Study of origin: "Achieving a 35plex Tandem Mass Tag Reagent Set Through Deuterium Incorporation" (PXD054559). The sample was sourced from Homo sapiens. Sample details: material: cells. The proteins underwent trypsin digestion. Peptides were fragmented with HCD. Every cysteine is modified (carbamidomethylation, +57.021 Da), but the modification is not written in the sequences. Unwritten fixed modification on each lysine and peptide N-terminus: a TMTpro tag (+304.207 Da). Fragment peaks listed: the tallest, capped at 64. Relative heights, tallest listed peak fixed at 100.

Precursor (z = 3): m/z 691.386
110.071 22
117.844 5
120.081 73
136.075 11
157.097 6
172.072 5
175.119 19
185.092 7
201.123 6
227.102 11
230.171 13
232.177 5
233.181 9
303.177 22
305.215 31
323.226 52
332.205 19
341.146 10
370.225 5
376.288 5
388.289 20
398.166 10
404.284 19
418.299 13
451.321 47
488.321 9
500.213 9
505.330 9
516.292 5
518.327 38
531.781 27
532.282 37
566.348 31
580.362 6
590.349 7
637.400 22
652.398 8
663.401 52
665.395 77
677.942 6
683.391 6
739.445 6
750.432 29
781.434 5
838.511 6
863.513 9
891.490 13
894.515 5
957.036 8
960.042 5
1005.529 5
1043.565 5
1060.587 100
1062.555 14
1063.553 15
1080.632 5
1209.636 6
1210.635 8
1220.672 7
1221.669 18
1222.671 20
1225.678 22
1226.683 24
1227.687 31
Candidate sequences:
#1 VNFPENGFLSPDK	0.99
Chemical formula: C83[13C]14H148N18[15N]4O27 | Theoretical neutral mass: 2071.1235 Da | Species: Homo sapiens | Neutral mass: 2071.136 Da | Residues the ladder does not order: P4-E5
Matched peaks: {"120.081": "immonium F", "305.215": "intact tag", "332.205": "y3++", "341.146": "internal-PEN", "376.288": "a1+", "398.166": "internal-PENG", "404.284": "b1+", "451.321": "y1+", "518.327": "b2+", "566.348": "y2+", "637.400": "a3+", "663.401": "y3+", "665.395": "b3+", "750.432": "y4+", "863.513": "y5+", "891.490": "b5+", "1005.529": "b6+", "1062.555": "b7+", "1063.553": "b7+ 13C"}